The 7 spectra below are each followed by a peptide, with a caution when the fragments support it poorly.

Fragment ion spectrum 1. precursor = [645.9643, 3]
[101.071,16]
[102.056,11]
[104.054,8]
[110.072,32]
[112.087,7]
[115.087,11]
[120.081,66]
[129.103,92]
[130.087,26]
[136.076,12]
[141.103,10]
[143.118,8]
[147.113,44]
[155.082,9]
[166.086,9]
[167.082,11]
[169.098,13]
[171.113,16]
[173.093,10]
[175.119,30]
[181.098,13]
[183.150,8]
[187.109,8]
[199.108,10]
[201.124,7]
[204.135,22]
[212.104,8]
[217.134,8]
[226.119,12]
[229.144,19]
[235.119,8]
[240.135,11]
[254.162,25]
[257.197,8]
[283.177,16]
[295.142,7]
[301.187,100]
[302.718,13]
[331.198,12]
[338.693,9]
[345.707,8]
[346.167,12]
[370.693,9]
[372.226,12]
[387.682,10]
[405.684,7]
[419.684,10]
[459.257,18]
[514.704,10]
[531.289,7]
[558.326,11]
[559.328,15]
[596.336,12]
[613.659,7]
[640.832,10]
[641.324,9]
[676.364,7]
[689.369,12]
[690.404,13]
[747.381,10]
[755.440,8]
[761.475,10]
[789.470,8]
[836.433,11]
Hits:
- KKSS(+79.97)PM(+15.99)M(+15.99)PTFMVSAPGK (0.60)
- KKS(+79.97)SPM(+15.99)M(+15.99)PTFMVSAPGK (0.20)
- KKSSPM(+15.99)M(+15.99)PT(+79.97)FMVSAPGK (0.15)
Neutral mass: 1934.871 Da
Fragment matches, assuming the first:
[101.071,16] "none"
[102.056,11] "none"
[104.054,8] "imm(M)"
[110.072,32] "none"
[112.087,7] "none"
[115.087,11] "none"
[120.081,66] "imm(F)"
[129.103,92] "b(2)++"
[130.087,26] "y(1)-NH3+"
[136.076,12] "none"
[141.103,10] "AP-CO internal"
[143.118,8] "none"
[147.113,44] "y(1)+"
[155.082,9] "PG internal"
[166.086,9] "none"
[167.082,11] "none"
[169.098,13] "AP internal"
[171.113,16] "PT-CO internal"
[173.093,10] "none"
[175.119,30] "none"
[181.098,13] "PT-H2O internal"
[183.150,8] "none"
[187.109,8] "y(2)-NH3+"
[199.108,10] "PT internal"
[201.124,7] "none"
[204.135,22] "y(2)+"
[212.104,8] "none"
[217.134,8] "none"
[226.119,12] "APG internal"
[229.144,19] "none"
[235.119,8] "none"
[240.135,11] "none"
[254.162,25] "none"
[257.197,8] "b(2)+"
[283.177,16] "y(3)-H2O+"
[295.142,7] "none"
[301.187,100] "y(3)+"
[302.718,13] "none"
[331.198,12] "none"
[338.693,9] "none"
[345.707,8] "none"
[346.167,12] "none"
[370.693,9] "none"
[372.226,12] "y(4)+"
[387.682,10] "none"
[405.684,7] "none"
[419.684,10] "none"
[459.257,18] "y(5)+"
[514.704,10] "none"
[531.289,7] "none"
[558.326,11] "y(6)+"
[559.328,15] "none"
[596.336,12] "none"
[613.659,7] "none"
[640.832,10] "none"
[641.324,9] "none"
[676.364,7] "none"
[689.369,12] "y(7)+"
[690.404,13] "none"
[747.381,10] "none"
[755.440,8] "none"
[761.475,10] "none"
[789.470,8] "none"
[836.433,11] "y(8)+"

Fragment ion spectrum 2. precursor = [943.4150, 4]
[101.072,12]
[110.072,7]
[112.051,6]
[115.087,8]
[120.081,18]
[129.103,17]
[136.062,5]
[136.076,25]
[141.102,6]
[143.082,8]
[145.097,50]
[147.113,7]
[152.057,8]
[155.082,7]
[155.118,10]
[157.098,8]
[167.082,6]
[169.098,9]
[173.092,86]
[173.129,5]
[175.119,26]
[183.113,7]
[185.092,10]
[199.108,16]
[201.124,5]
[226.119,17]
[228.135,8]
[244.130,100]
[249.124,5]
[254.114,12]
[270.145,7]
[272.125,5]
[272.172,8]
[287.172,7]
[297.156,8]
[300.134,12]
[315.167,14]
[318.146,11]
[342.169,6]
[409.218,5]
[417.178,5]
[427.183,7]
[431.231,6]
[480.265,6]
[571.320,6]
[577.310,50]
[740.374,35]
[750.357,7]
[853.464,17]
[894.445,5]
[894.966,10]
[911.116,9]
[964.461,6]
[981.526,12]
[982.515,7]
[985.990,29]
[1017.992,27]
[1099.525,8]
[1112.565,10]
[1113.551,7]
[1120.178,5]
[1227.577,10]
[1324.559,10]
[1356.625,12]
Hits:
- TAAAPSSYYSAQGY(+79.97)HTPPRGQPSSSLYNVM(+15.99)SNER (0.10)
- TAAAPSS(+79.97)YYSAQGYHTPPRGQPSSSLYNVM(+15.99)SNER (0.10)
- TAAAPSSYYSAQGYHT(+79.97)PPRGQPSSSLYNVM(+15.99)SNER (0.10)
- TAAAPSSY(+79.97)YSAQGYHTPPRGQPSSSLYNVM(+15.99)SNER (0.10)
Neutral mass: 3769.631 Da
Fragment matches, assuming the first:
[101.072,12] "imm(Q)"
[110.072,7] "imm(H)"
[112.051,6] "none"
[115.087,8] "AA-CO internal"
[120.081,18] "none"
[129.103,17] "none"
[136.062,5] "none"
[136.076,25] "imm(Y)"
[141.102,6] "AP-CO internal"
[143.082,8] "AA internal"
[145.097,50] "a(2)+"
[147.113,7] "none"
[152.057,8] "none"
[155.082,7] "b(2)-H2O+"
[155.118,10] "none"
[157.098,8] "PS-CO internal"
[167.082,6] "PS-H2O internal"
[169.098,9] "AP internal"
[173.092,86] "b(2)+"
[173.129,5] "SL-CO internal"
[175.119,26] "y(1)+"
[183.113,7] "SL-H2O internal"
[185.092,10] "PS internal"
[199.108,16] "TP internal"
[201.124,5] "SL internal"
[226.119,17] "b(3)-H2O+"
[228.135,8] "none"
[244.130,100] "b(3)+"
[249.124,5] "none"
[254.114,12] "PSS-H2O internal"
[270.145,7] "none"
[272.125,5] "PSS internal"
[272.172,8] "none"
[287.172,7] "a(4)+"
[297.156,8] "b(4)-H2O+"
[300.134,12] "none"
[315.167,14] "b(4)+"
[318.146,11] "none"
[342.169,6] "none"
[409.218,5] "none"
[417.178,5] "none"
[427.183,7] "none"
[431.231,6] "none"
[480.265,6] "none"
[571.320,6] "none"
[577.310,50] "none"
[740.374,35] "none"
[750.357,7] "y(13)++"
[853.464,17] "none"
[894.445,5] "none"
[894.966,10] "none"
[911.116,9] "none"
[964.461,6] "none"
[981.526,12] "none"
[982.515,7] "none"
[985.990,29] "y(18)-CH4SO++"
[1017.992,27] "y(18)++"
[1099.525,8] "none"
[1112.565,10] "none"
[1113.551,7] "none"
[1120.178,5] "none"
[1227.577,10] "none"
[1324.559,10] "none"
[1356.625,12] "none"

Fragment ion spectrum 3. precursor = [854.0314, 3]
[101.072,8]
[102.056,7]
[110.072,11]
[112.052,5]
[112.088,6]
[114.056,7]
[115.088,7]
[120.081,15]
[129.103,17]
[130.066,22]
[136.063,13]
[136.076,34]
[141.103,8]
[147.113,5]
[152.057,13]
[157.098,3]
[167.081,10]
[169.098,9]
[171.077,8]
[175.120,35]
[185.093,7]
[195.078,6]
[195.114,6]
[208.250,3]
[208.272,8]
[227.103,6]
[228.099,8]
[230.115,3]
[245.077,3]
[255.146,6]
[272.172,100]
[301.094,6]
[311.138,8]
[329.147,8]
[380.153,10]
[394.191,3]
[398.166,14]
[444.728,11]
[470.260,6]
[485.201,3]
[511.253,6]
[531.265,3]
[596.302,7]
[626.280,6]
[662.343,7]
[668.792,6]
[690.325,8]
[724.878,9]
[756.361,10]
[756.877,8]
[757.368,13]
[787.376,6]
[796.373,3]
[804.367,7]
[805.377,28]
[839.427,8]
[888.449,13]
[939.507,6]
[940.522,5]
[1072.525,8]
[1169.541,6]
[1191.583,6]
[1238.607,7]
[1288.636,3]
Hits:
- (+42.01)-ANTSLDM(+15.99)ASSTSPS(+79.97)PSPESTTTPR (0.80)
Neutral mass: 2559.072 Da
Fragment matches:
[101.072,8] "none"
[102.056,7] "imm(E)"
[110.072,11] "none"
[112.052,5] "none"
[112.088,6] "imm(R-NH3)"
[114.056,7] "b(1)+"
[115.088,7] "none"
[120.081,15] "none"
[129.103,17] "none"
[130.066,22] "none"
[136.063,13] "none"
[136.076,34] "none"
[141.103,8] "none"
[147.113,5] "none"
[152.057,13] "none"
[157.098,3] "none"
[167.081,10] "none"
[169.098,9] "none"
[171.077,8] "none"
[175.120,35] "y(1)+"
[185.093,7] "none"
[195.078,6] "none"
[195.114,6] "none"
[208.250,3] "none"
[208.272,8] "none"
[227.103,6] "none"
[228.099,8] "b(2)+"
[230.115,3] "none"
[245.077,3] "none"
[255.146,6] "y(2)-NH3+"
[272.172,100] "y(2)+"
[301.094,6] "none"
[311.138,8] "b(3)-H2O+"
[329.147,8] "b(3)+"
[380.153,10] "none"
[394.191,3] "none"
[398.166,14] "b(4)-H2O+"
[444.728,11] "y(8)++"
[470.260,6] "none"
[485.201,3] "none"
[511.253,6] "b(5)-H2O+"
[531.265,3] "none"
[596.302,7] "none"
[626.280,6] "b(6)-H2O+"
[662.343,7] "y(6)+"
[668.792,6] "y(12)++"
[690.325,8] "none"
[724.878,9] "none"
[756.361,10] "none"
[756.877,8] "none"
[757.368,13] "y(15)-H3PO4++"
[787.376,6] "none"
[796.373,3] "none"
[804.367,7] "none"
[805.377,28] "none"
[839.427,8] "none"
[888.449,13] "y(8)+"
[939.507,6] "none"
[940.522,5] "none"
[1072.525,8] "y(10)+"
[1169.541,6] "none"
[1191.583,6] "none"
[1238.607,7] "y(12)-H3PO4+"
[1288.636,3] "none"

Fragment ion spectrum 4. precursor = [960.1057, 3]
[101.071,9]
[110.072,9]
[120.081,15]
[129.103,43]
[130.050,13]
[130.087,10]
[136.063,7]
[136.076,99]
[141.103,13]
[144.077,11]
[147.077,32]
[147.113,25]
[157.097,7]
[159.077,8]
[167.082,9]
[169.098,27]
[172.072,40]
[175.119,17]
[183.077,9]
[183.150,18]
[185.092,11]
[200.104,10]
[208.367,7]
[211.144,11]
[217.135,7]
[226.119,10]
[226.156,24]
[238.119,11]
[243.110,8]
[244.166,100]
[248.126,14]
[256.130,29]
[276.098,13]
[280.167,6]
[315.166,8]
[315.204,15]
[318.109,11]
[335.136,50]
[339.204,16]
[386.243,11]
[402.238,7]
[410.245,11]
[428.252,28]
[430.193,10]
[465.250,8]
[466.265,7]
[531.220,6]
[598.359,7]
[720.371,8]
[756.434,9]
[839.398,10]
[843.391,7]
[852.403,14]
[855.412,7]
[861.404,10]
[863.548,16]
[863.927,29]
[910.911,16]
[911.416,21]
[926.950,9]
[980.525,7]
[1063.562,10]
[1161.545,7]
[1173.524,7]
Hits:
- NGYPASPIQGS(+79.97)PPSYSSQSHSAGLPSPK (0.70)
- NGYPAS(+79.97)PIQGSPPSYSSQSHSAGLPSPK (0.15)
Neutral mass: 2877.295 Da
Fragment matches, assuming the first:
[101.071,9] "imm(Q)"
[110.072,9] "imm(H)"
[120.081,15] "none"
[129.103,43] "y(1)-H2O+"
[130.050,13] "none"
[130.087,10] "y(1)-NH3+"
[136.063,7] "none"
[136.076,99] "imm(Y)"
[141.103,13] "PA-CO internal"
[144.077,11] "a(2)+"
[147.077,32] "none"
[147.113,25] "y(1)+"
[157.097,7] "y(3)-H2O++"
[159.077,8] "AS internal"
[167.082,9] "SP-H2O internal"
[169.098,27] "PA internal"
[172.072,40] "b(2)+"
[175.119,17] "none"
[183.077,9] "none"
[183.150,18] "PI-CO internal"
[185.092,11] "SP internal"
[200.104,10] "none"
[208.367,7] "none"
[211.144,11] "PI internal"
[217.135,7] "none"
[226.119,10] "none"
[226.156,24] "y(2)-H2O+"
[238.119,11] "PAS-H2O internal"
[243.110,8] "none"
[244.166,100] "y(2)+"
[248.126,14] "none"
[256.130,29] "PAS internal"
[276.098,13] "none"
[280.167,6] "none"
[315.166,8] "none"
[315.204,15] "none"
[318.109,11] "b(3)-NH3+"
[335.136,50] "b(3)+"
[339.204,16] "PIQ internal"
[386.243,11] "none"
[402.238,7] "none"
[410.245,11] "y(4)-H2O+"
[428.252,28] "y(4)+"
[430.193,10] "none"
[465.250,8] "none"
[466.265,7] "PASPI internal"
[531.220,6] "none"
[598.359,7] "y(6)+"
[720.371,8] "none"
[756.434,9] "y(8)+"
[839.398,10] "none"
[843.391,7] "none"
[852.403,14] "none"
[855.412,7] "y(17)-NH3++"
[861.404,10] "none"
[863.548,16] "none"
[863.927,29] "y(17)++"
[910.911,16] "none"
[911.416,21] "none"
[926.950,9] "y(19)-H3PO4++"
[980.525,7] "y(10)+"
[1063.562,10] "none"
[1161.545,7] "none"
[1173.524,7] "none"

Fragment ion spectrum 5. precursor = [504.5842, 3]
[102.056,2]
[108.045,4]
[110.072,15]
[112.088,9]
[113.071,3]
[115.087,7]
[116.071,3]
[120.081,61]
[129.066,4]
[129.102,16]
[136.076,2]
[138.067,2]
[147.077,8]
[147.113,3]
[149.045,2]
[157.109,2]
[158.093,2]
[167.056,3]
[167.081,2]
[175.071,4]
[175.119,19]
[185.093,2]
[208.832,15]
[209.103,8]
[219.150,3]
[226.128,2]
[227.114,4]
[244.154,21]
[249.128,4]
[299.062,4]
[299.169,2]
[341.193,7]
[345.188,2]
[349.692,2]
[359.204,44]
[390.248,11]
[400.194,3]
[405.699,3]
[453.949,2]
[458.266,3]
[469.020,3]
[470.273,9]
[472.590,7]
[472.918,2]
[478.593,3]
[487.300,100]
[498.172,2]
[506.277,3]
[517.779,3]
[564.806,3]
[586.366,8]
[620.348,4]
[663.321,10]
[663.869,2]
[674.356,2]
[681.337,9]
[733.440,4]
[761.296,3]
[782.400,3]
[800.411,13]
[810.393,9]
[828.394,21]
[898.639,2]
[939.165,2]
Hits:
- SSS(+79.97)RPPSFVPSRK (0.95)
Share of listed intensity explained: 58%
Neutral mass: 1510.731 Da
Fragment matches:
[102.056,2] "none"
[108.045,4] "none"
[110.072,15] "none"
[112.088,9] "imm(R-NH3)"
[113.071,3] "none"
[115.087,7] "none"
[116.071,3] "none"
[120.081,61] "imm(F)"
[129.066,4] "none"
[129.102,16] "y(1)-H2O+"
[136.076,2] "none"
[138.067,2] "none"
[147.077,8] "a(2)+"
[147.113,3] "y(1)+"
[149.045,2] "none"
[157.109,2] "none"
[158.093,2] "none"
[167.056,3] "none"
[167.081,2] "PS-H2O internal"
[175.071,4] "b(2)+"
[175.119,19] "none"
[185.093,2] "PS internal"
[208.832,15] "none"
[209.103,8] "none"
[219.150,3] "none"
[226.128,2] "none"
[227.114,4] "none"
[244.154,21] "y(4)++"
[249.128,4] "b(5)-H3PO4++"
[299.062,4] "none"
[299.169,2] "none"
[341.193,7] "PSR internal"
[345.188,2] "none"
[349.692,2] "none"
[359.204,44] "none"
[390.248,11] "y(3)+"
[400.194,3] "b(4)-H3PO4+"
[405.699,3] "none"
[453.949,2] "none"
[458.266,3] "none"
[469.020,3] "none"
[470.273,9] "y(4)-NH3+"
[472.590,7] "none"
[472.918,2] "none"
[478.593,3] "none"
[487.300,100] "y(4)+"
[498.172,2] "b(4)+"
[506.277,3] "none"
[517.779,3] "none"
[564.806,3] "none"
[586.366,8] "y(5)+"
[620.348,4] "y(11)-H3PO4++"
[663.321,10] "none"
[663.869,2] "y(12)-H3PO4++"
[674.356,2] "none"
[681.337,9] "b(7)-H3PO4+"
[733.440,4] "y(6)+"
[761.296,3] "b(7)-H2O+"
[782.400,3] "none"
[800.411,13] "none"
[810.393,9] "none"
[828.394,21] "b(8)-H3PO4+"
[898.639,2] "none"
[939.165,2] "none"

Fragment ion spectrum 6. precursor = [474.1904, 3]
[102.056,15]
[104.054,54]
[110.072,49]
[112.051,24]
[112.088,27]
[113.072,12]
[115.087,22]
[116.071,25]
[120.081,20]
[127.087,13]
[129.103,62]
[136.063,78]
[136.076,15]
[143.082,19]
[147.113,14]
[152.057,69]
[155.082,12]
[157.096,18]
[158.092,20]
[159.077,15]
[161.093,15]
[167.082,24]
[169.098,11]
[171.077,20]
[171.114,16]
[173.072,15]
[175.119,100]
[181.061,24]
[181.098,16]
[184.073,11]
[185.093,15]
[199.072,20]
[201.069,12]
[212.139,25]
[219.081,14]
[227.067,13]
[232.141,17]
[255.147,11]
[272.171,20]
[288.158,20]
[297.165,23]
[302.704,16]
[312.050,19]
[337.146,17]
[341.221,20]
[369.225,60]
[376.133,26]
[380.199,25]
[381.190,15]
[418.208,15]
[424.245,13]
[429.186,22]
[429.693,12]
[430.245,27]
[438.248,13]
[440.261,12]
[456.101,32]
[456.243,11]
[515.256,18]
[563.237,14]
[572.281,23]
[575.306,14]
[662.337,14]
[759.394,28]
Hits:
- EDMSTPSHS(+79.97)PPR (0.99)
Share of listed intensity explained: 35%
Neutral mass: 1419.549 Da
Fragment matches:
[102.056,15] "a(1)+"
[104.054,54] "imm(M)"
[110.072,49] "imm(H)"
[112.051,24] "none"
[112.088,27] "imm(R-NH3)"
[113.072,12] "none"
[115.087,22] "none"
[116.071,25] "none"
[120.081,20] "none"
[127.087,13] "none"
[129.103,62] "none"
[136.063,78] "none"
[136.076,15] "none"
[143.082,19] "none"
[147.113,14] "none"
[152.057,69] "none"
[155.082,12] "none"
[157.096,18] "none"
[158.092,20] "y(1)-NH3+"
[159.077,15] "none"
[161.093,15] "none"
[167.082,24] "none"
[169.098,11] "none"
[171.077,20] "none"
[171.114,16] "none"
[173.072,15] "none"
[175.119,100] "y(1)+"
[181.061,24] "none"
[181.098,16] "none"
[184.073,11] "none"
[185.093,15] "none"
[199.072,20] "none"
[201.069,12] "none"
[212.139,25] "none"
[219.081,14] "none"
[227.067,13] "b(2)-H2O+"
[232.141,17] "none"
[255.147,11] "y(2)-NH3+"
[272.171,20] "y(2)+"
[288.158,20] "y(5)-H3PO4++"
[297.165,23] "none"
[302.704,16] "none"
[312.050,19] "none"
[337.146,17] "y(5)++"
[341.221,20] "none"
[369.225,60] "y(3)+"
[376.133,26] "none"
[380.199,25] "y(7)-H3PO4++"
[381.190,15] "none"
[418.208,15] "none"
[424.245,13] "none"
[429.186,22] "y(7)++"
[429.693,12] "none"
[430.245,27] "none"
[438.248,13] "y(4)-H3PO4+"
[440.261,12] "none"
[456.101,32] "none"
[456.243,11] "none"
[515.256,18] "none"
[563.237,14] "none"
[572.281,23] "none"
[575.306,14] "y(5)-H3PO4+"
[662.337,14] "y(6)-H3PO4+"
[759.394,28] "y(7)-H3PO4+"

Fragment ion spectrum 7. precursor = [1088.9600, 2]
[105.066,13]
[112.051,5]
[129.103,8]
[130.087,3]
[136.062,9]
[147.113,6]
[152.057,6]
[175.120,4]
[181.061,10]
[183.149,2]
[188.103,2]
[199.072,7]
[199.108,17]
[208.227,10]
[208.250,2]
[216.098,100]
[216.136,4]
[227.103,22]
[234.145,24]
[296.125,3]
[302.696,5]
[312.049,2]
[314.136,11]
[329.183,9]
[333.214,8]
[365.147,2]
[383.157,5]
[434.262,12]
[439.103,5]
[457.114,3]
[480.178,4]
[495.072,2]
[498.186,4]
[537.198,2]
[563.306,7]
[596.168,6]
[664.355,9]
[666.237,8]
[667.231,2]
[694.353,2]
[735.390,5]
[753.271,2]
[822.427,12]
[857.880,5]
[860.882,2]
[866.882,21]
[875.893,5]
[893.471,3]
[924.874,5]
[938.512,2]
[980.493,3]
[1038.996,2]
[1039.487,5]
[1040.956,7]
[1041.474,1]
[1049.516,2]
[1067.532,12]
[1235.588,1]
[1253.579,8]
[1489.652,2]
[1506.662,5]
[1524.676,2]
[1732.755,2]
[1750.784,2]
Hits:
- SQIPESS(+79.97)DGESSASATETVSK (0.50)
- SQIPES(+79.97)SDGESSASATETVSK (0.45)
Neutral mass: 2175.905 Da
Fragment matches, assuming the first:
[105.066,13] "none"
[112.051,5] "none"
[129.103,8] "y(1)-H2O+"
[130.087,3] "y(1)-NH3+"
[136.062,9] "none"
[147.113,6] "y(1)+"
[152.057,6] "none"
[175.120,4] "none"
[181.061,10] "none"
[183.149,2] "none"
[188.103,2] "a(2)+"
[199.072,7] "b(2)-NH3+"
[199.108,17] "PE-CO internal"
[208.227,10] "none"
[208.250,2] "none"
[216.098,100] "b(2)+"
[216.136,4] "y(2)-H2O+"
[227.103,22] "PE internal"
[234.145,24] "y(2)+"
[296.125,3] "PES-H2O internal"
[302.696,5] "none"
[312.049,2] "none"
[314.136,11] "PES internal"
[329.183,9] "b(3)+"
[333.214,8] "y(3)+"
[365.147,2] "none"
[383.157,5] "none"
[434.262,12] "y(4)+"
[439.103,5] "none"
[457.114,3] "none"
[480.178,4] "none"
[495.072,2] "none"
[498.186,4] "none"
[537.198,2] "none"
[563.306,7] "y(5)+"
[596.168,6] "none"
[664.355,9] "y(6)+"
[666.237,8] "none"
[667.231,2] "none"
[694.353,2] "none"
[735.390,5] "y(7)+"
[753.271,2] "none"
[822.427,12] "y(8)+"
[857.880,5] "none"
[860.882,2] "none"
[866.882,21] "none"
[875.893,5] "y(18)-H3PO4++"
[893.471,3] "none"
[924.874,5] "y(18)++"
[938.512,2] "none"
[980.493,3] "y(10)+"
[1038.996,2] "none"
[1039.487,5] "none"
[1040.956,7] "none"
[1041.474,1] "none"
[1049.516,2] "y(11)-H2O+"
[1067.532,12] "y(11)+"
[1235.588,1] "y(13)-H2O+"
[1253.579,8] "y(13)+"
[1489.652,2] "none"
[1506.662,5] "none"
[1524.676,2] "y(16)-H3PO4+"
[1732.755,2] "none"
[1750.784,2] "y(18)-H3PO4+"

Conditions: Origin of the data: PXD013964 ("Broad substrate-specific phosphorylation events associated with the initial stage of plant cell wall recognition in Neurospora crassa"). The biological material was derived from Neurospora crassa. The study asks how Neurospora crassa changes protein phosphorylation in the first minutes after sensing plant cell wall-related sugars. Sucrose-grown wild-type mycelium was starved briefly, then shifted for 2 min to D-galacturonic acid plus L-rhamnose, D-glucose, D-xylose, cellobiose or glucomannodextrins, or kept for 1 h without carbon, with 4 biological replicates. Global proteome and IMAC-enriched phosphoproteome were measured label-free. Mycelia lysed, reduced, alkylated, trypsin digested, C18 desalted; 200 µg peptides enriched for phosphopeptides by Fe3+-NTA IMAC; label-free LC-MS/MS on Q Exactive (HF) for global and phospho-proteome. The proteins underwent trypsin digestion.